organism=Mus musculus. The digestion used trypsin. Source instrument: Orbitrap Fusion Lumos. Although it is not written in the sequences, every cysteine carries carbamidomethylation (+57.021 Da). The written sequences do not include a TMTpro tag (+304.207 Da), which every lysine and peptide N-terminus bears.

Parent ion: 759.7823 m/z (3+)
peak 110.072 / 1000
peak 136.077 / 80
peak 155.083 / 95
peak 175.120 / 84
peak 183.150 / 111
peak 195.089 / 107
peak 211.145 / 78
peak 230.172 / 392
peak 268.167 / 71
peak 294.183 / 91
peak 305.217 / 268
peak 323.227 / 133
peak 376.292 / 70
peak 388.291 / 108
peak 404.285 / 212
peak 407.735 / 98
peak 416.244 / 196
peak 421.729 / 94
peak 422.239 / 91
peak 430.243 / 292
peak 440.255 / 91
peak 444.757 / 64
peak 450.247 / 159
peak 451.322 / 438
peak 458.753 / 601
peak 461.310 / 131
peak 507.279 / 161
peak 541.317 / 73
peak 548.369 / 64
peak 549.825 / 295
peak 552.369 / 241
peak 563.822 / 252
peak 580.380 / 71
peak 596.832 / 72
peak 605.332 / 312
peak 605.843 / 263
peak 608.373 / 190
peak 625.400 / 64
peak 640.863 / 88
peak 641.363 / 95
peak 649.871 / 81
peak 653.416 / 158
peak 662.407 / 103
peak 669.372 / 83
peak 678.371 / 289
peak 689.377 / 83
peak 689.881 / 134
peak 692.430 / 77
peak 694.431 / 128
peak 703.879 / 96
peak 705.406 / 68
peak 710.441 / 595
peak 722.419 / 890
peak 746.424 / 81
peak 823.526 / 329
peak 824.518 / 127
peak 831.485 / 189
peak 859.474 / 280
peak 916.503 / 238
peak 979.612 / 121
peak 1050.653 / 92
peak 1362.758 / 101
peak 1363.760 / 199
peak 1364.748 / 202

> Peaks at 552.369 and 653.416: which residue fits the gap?
gap=101.047; residue=threonine (T); residue mass=101.048

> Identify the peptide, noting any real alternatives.
VGFNHGPLTAGVIGTTK
ID confidence: high

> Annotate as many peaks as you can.
110.072 [imm. H], 155.083 [internal GP], 183.150 [internal PL-28], 195.089 [internal HG], 211.145 [internal PL], 268.167 [internal GPL], 305.217 [intact tag], 376.292 [a1], 404.285 [b1], 421.729 [b5-17(2+)], 430.243 [b5(2+)], 440.255 [internal PLTAG], 451.322 [y1], 458.753 [b6(2+)], 461.310 [b2], 507.279 [b7(2+)], 552.369 [y2], 563.822 [b8(2+)], 580.380 [a3], 608.373 [b3], 640.863 [b10-18(2+)], 641.363 [b10-18(2+) 13C], 649.871 [b10(2+)], 653.416 [y3], 669.372 [b11-18(2+)], 678.371 [b11(2+)], 692.430 [y4-18], 710.441 [y4], 722.419 [b4], 823.526 [y5], 831.485 [a5], 859.474 [b5], 916.503 [b6], 979.612 [y7], 1050.653 [y8]

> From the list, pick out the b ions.
b1, b2, b3, b4, b5, b6, b7, b8, b10 and b11.

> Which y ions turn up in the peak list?
y1, y2, y3, y4, y5, y7 and y8.

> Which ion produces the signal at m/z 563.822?
The peak at m/z 563.822 belongs to b8(2+), i.e. the first 8 residues (VGFNHGPL), charge 2+.